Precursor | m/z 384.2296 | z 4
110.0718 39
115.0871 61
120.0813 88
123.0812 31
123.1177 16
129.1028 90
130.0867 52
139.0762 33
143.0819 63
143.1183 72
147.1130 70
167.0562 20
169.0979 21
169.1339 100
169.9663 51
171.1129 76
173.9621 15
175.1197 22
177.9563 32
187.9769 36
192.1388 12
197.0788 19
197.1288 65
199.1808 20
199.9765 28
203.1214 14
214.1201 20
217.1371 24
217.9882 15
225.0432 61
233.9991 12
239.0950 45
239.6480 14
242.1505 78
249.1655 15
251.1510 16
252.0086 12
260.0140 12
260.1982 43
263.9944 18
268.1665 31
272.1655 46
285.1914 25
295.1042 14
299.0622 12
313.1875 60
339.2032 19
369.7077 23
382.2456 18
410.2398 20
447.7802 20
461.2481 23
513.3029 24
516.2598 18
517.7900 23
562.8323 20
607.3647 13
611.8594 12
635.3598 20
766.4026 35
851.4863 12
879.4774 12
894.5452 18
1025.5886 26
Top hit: VAAAPVMLDRLHLK
Confidence: 99%
Formula: C69H120N20O17S
Theoretical neutral mass: 1532.8861 Da
Explained intensity: 41%
Bond coverage: 8 of 13
Taxon: Nitrospira moscoviensis
Neutral mass: 1532.889 Da
Matched peaks:
- 129.1028: y1-H2O
- 242.1505: b3
- 171.1129: b2
- 143.1183: a2
- 147.1130: y1
- 313.1875: b4
- 130.0867: y1-NH3
- 260.1982: y2
- 110.0718: imm H
- 268.1665: int. APV
- 1025.5886: y8
- 285.1914: a4
- 513.3029: y8++
- 562.8323: y9++
- 410.2398: b5
- 447.7802: y7++
- 214.1201: int. AAA
- 339.2032: int. AAPV
- 894.5452: y7
- 516.2598: int. MLDR
- 382.2456: a5

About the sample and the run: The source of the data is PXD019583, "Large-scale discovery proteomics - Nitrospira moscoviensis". The analysed material came from Nitrospira moscoviensis. Sample conditions: strain: M-1; genome: NZ_CP011801.1; material: cells; medium: NOB mineral salts medium with nitrite; setting: membrane bioreactor, steady state; extract: membrane protein fraction (DDM solubilised). Peptides were produced with trypsin as the protease. MS used: Q Exactive.